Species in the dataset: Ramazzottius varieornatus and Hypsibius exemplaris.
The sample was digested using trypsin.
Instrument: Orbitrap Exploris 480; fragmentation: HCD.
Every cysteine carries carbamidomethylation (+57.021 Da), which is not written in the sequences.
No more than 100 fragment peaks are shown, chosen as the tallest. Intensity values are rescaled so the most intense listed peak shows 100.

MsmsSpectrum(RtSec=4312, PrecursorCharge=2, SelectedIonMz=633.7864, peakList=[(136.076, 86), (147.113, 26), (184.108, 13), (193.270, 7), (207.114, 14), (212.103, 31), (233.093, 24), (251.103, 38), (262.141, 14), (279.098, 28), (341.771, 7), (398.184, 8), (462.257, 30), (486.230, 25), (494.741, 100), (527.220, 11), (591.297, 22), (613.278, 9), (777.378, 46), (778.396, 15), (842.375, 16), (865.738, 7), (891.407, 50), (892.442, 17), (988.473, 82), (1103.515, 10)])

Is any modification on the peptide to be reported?
Nope.

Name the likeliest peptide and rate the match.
{"YDPNWESLDK": "high"}

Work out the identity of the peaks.
- y1, 147.113
- y2, 262.141
- y4, 462.257
- y5, 591.297
- y6, 777.378
- y8, 988.473
- y8²⁺, 494.741
- b2, 279.098
- y8-NH3²⁺, 486.230
- a2, 251.103
- int(PN-CO), 184.108
- int(PN), 212.103
- int(PNW), 398.184
- imm. Y, 136.076

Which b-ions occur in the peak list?
b2.

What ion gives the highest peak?
That's y8²⁺ at m/z 494.741, in other words the last 8 residues (PNWESLDK), charge 2+.

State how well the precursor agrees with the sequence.
Error +1.4 ppm vs. calculated m/z 633.7855.

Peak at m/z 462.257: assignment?
The peak at m/z 462.257 is y4: the last 4 residues (SLDK), charge 1+.